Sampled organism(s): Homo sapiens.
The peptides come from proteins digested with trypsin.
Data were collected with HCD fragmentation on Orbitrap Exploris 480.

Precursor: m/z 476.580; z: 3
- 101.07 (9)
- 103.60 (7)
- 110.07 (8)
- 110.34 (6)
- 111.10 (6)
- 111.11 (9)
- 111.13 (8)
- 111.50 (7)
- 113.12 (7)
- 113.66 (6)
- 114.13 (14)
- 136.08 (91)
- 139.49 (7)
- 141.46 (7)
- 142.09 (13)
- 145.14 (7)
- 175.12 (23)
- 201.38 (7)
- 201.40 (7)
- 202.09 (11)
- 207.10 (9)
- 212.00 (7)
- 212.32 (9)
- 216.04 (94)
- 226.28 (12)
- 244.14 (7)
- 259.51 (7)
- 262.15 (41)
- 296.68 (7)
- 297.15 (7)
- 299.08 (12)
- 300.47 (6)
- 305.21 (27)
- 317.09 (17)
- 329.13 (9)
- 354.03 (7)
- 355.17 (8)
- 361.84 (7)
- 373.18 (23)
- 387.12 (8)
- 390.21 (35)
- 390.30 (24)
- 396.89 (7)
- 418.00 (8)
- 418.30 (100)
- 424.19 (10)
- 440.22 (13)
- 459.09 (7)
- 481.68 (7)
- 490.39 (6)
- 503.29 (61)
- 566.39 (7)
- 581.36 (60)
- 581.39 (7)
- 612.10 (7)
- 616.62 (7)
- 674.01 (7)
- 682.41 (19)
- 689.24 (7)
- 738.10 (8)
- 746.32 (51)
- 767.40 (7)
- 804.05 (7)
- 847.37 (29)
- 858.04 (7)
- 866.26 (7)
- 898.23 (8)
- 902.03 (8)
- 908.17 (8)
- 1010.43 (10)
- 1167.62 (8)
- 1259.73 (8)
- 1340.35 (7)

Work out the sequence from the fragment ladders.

The precursor sits at m/z 476.580 with charge 3+, so the neutral mass is 1426.718 Da.

With water plus a proton (19.018) as the starting point, the y ladder from the C-terminus reads:
y1 175.12: +156.10 = R
y2 262.15: +87.03 = S
y3 390.21: +128.06 = Q
y4 503.29: +113.08 = L/I
y5 746.32: +243.03 = Y(+79.97)
y6 847.37: +101.05 = T
y7 1010.43: +163.06 = Y
Last y -> MH+ (whole peptide): 417.30 = L/I with the terminal +304.21

For the b series, read from the N-terminus and start from a proton (1.007):
b1 418.30: +417.29 = L/I with the terminal +304.21
b2 581.36: +163.06 = Y
b3 682.41: +101.05 = T

The peptide that matches is [TMTpro]-LYTY[Phospho]IQSR, with a calculated mass of 1426.718 Da. Telling L from I takes more than these masses.

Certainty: high, 99%
Annotated peaks:
418.30 → b1
216.04 → immonium Y(ph)
136.08 → immonium Y
503.29 → y4
581.36 → b2
746.32 → y5
262.15 → y2
390.21 → y3
847.37 → y6
305.21 → intact tag
390.30 → a1
175.12 → y1
373.18 → y3-NH3
682.41 → b3
1010.43 → y7
424.19 → y6++
101.07 → immonium Q
244.14 → y2-H2O